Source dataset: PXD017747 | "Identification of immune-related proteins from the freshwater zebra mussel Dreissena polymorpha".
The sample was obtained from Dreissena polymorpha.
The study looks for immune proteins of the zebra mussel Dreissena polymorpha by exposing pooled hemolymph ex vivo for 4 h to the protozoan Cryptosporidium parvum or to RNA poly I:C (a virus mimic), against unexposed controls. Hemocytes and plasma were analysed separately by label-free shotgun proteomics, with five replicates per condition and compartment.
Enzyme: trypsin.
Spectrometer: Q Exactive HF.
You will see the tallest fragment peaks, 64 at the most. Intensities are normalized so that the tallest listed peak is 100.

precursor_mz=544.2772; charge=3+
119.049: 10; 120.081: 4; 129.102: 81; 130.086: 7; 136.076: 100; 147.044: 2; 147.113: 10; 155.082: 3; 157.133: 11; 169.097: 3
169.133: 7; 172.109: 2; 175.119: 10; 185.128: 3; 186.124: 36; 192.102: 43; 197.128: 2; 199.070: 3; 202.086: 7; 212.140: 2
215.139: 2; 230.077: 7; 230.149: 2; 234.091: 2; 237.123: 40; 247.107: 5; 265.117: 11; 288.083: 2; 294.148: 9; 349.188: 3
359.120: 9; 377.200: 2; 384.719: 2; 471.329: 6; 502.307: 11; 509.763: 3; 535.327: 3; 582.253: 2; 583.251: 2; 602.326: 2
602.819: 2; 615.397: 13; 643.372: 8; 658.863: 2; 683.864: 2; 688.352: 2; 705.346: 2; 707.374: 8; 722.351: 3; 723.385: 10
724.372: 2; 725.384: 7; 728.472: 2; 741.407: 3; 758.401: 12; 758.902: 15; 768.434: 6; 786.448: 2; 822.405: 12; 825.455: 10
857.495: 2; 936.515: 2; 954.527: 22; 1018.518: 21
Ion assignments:
ion	m/z
Imm-Y	136.076
y1-H2O	129.102
a2	237.123
y9-CH4SO	954.527
y9	1018.518
y7	822.405
y7-CH4SO	758.401
b2	265.117
y1	147.113
y2	294.148
y6-CH4SO	643.372
y6	707.374
y13-H2O++	725.384
y1-NH3	130.086
y4-CH4SO	471.329
b2-H2O	247.107
int YGK	349.188
y4	535.327
y9++	509.763
y2-CH4SO	230.149
int N(+0.98)GD	288.083
y11++	602.326
y12++	683.864
Top hit: YTYGKPVN(+0.98)GDLKM(+15.99)K
Est. probability: 99%
Mods: deamidation on N8 and oxidation on M13
Molecular formula: C73H115N17O23S
Error: +1.5 ppm
Explained intensity: 59%
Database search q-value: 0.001
Source protein: Alpha-2-macroglobulin (DPMN_107739, A0A9D4K7I7)
Neutral mass: 1629.810 Da
Residues whose order the peaks leave open: Y1-T2, G4-K5, P6-V7, G9-D10, L11-K12